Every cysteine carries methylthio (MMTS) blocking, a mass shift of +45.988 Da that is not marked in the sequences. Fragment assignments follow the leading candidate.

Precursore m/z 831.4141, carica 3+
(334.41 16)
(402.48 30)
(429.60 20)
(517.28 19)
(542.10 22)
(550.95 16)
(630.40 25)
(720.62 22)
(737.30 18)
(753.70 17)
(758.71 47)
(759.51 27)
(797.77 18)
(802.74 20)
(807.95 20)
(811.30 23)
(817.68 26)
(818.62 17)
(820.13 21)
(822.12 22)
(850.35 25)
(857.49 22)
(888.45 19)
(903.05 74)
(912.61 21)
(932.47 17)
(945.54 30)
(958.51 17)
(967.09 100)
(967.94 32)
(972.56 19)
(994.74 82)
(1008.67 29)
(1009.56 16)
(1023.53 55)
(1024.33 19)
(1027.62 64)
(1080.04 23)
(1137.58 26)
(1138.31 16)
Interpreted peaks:
y3+ 402.48
y4+ 517.28
y5+ 630.40
y7+ 857.49
y7++ 429.60
y8+ 972.56
y9++ 550.95
y12++ 737.30
y15++ 903.05
y16++ 967.09
y17++ 1023.53
y18++ 1080.04
y18+++ 720.62
y19++ 1137.58
y20+++ 807.95
b3+ 334.41
b7+ 817.68
b8+ 888.45
Proposed peptides:
1. AFDLLKEAMEEDQDNLIDKVR - secure, 99%
Mods: none; Molecular formula: C107H174N28O38S; Error: -2.4 ppm; Matched intensity: 48%; Bonds covered: 15 of 20; Protein match: Sterol carrier protein 2 (BEMITA_LOCUS4304, A0A9P0F0X0); Location: 426-446; Species: Bemisia tabaci; Neutral mass: 2491.220 Da; Order taken from the database: E10-D12, N15-L16, K19-R21

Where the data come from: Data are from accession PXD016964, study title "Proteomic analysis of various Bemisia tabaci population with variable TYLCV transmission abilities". The sample was obtained from Bemisia tabaci. Conditions of this sample: material: whole adult insects; medium: cotton seedlings. Protein cleavage by trypsin. The instrument in this experiment was LTQ Orbitrap Velos. Low-resolution MS/MS; allow 0.5 m/z on fragment masses.